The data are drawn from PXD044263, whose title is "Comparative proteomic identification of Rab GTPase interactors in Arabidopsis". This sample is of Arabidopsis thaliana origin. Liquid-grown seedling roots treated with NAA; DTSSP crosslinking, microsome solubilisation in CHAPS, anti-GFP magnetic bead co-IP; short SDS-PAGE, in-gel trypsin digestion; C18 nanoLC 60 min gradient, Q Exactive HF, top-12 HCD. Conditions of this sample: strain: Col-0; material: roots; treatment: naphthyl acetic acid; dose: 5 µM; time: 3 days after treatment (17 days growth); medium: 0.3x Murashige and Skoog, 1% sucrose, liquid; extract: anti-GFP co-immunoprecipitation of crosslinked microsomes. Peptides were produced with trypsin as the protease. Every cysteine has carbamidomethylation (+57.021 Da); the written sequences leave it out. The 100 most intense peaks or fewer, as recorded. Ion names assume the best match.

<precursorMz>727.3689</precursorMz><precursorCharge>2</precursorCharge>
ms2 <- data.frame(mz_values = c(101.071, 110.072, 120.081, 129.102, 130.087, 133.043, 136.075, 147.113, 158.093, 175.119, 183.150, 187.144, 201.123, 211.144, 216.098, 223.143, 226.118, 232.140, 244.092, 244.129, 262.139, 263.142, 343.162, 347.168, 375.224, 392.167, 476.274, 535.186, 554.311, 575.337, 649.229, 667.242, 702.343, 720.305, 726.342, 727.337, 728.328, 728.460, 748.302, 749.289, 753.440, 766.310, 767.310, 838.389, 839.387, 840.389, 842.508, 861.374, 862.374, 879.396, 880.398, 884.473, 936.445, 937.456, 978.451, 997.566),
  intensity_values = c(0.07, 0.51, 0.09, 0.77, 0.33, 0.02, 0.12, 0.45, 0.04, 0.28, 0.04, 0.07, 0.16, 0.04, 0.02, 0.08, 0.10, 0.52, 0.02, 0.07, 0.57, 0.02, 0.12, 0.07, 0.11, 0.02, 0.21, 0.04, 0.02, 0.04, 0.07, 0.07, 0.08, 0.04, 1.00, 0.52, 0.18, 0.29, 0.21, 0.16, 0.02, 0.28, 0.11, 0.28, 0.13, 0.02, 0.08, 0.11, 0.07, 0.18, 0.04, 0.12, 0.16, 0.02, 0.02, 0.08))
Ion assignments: 147.113 [y1]; 262.139 [y2]; 375.224 [y3]; 476.274 [y4]; 575.337 [y5]; 667.242 [b6]; 766.310 [b7]; 879.396 [b8]; 129.102 [y1-H2O]; 130.087 [y1-NH3]; 244.129 [y2-H2O]; 535.186 [b5-H2O]; 649.229 [b6-H2O]; 748.302 [b7-H2O]; 749.289 [b7-NH3]; 861.374 [b8-H2O]; 201.123 [int(VT)]; 110.072 [imm H]; 263.142 [y2 M+1]; 767.310 [b7 M+1]; 862.374 [b8-H2O M+1]; 880.398 [b8 M+1]
Rank 1: EGNHDNVIVTIDK
Posterior probability: 99%
Close rivals: none in contention
Calculated mass: 1452.7209 Da; Mass error: +1.6 ppm; Intensity explained: 49%; Order not fixed by the main ion series: E1-N6
Probably mixed in: VDQIIMAKPAGGPR (2+), giving 175.119 [y1]; 343.162 [b3]; 753.440 [y8]; 884.473 [y9]; 997.566 [y10]